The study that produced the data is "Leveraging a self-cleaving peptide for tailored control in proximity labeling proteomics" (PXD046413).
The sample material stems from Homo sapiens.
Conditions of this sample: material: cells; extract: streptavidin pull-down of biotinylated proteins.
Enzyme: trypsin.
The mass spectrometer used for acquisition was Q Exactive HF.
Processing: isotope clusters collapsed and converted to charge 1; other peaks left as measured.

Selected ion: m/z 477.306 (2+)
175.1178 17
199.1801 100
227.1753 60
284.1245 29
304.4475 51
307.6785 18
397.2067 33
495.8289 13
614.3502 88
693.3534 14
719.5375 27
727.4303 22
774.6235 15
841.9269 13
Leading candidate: LLIPRWR 0.80
Observed mass: 952.597 Da
Peak identities:
175.1178  y1
199.1801  a2
227.1753  b2
307.6785  y4²⁺
614.3502  y4
727.4303  y5